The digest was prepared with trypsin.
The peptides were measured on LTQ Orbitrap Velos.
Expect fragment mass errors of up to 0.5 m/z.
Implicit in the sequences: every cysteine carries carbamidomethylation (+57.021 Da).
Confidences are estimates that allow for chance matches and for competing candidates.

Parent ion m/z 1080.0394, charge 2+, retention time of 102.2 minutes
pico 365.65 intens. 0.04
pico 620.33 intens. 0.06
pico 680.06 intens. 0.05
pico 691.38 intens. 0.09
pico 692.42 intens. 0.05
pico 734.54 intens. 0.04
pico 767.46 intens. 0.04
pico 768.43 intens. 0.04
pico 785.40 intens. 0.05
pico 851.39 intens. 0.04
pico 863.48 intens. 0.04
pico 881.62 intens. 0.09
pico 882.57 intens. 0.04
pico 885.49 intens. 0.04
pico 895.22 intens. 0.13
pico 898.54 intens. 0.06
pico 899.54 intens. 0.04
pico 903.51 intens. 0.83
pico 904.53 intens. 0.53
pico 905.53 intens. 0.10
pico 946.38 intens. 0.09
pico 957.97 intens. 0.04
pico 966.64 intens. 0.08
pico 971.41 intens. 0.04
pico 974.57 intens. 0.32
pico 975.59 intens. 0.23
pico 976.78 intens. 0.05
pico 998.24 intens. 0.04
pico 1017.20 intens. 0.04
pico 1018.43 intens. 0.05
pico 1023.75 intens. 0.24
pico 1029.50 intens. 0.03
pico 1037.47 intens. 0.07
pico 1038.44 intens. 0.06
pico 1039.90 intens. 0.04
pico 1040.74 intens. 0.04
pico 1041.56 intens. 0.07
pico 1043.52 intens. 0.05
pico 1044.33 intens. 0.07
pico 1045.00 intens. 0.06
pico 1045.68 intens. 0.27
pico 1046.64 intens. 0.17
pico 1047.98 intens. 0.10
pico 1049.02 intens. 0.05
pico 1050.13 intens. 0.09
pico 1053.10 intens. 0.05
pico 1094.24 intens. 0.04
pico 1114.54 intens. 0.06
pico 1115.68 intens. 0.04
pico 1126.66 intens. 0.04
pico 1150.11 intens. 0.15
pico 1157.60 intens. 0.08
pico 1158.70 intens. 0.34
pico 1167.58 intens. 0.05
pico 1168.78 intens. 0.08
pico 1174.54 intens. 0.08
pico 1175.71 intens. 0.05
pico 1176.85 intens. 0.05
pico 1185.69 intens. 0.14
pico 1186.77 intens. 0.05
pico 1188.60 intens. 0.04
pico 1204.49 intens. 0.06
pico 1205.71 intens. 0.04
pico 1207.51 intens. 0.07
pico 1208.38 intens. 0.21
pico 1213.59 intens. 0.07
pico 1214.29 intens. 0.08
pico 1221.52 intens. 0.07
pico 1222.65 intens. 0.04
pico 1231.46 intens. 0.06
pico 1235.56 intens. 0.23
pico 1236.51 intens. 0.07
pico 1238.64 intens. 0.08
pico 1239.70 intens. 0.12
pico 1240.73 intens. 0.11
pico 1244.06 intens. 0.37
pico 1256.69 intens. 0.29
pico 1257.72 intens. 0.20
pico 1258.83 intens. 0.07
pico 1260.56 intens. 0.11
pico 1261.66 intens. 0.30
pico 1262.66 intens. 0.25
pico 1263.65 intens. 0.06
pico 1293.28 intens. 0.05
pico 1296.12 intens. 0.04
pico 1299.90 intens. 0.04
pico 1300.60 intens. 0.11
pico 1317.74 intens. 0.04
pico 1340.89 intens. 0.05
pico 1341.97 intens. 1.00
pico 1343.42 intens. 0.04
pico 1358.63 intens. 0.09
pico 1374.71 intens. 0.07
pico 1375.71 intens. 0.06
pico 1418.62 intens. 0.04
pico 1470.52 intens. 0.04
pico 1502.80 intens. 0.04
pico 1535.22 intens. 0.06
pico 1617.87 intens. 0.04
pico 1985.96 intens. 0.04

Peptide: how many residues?
Residues: 20.

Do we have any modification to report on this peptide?
No modification to report.

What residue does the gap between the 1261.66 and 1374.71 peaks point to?
The residue matching the gap of 113.05 is leucine or isoleucine (L/I), residue mass 113.08.

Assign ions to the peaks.
y8 903.51
y8 13C 904.53
y9 974.57
y12 1261.66
b12 1256.69
y10 1045.68
y12 13C 1262.66
y19²⁺ 1023.75
y9 13C 975.59
b12 13C 1257.72
y10 13C 1046.64
b11 1185.69
b12-NH3 1239.70
b12-NH3 13C 1240.73
y6 691.38
b8-NH3 881.62
y11 1174.54
b12-H2O 1238.64
y13 1374.71
y13 13C 1375.71
y5 620.33
b10 1114.54
b8 898.54
b11-H2O 1167.58
b7 785.40
y6 13C 692.42
y11 13C 1175.71
b11 13C 1186.77
y8-H2O 885.49
b7-NH3 768.43
b10 13C 1115.68
b8-NH3 13C 882.57
y14 1502.80
b7-H2O 767.46

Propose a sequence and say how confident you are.
1. IDLSNNQISEAAPDAFQGLR | 0.99

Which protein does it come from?
Slit homolog 2 protein (SLIT2, A0A8V0Y6V4), residues 332 to 351.

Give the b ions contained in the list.
b7, b8, b10, b11 and b12.

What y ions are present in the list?
y5, y6, y8, y9, y10, y11, y12, y13, y14 and y19.

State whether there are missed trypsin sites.
No, none.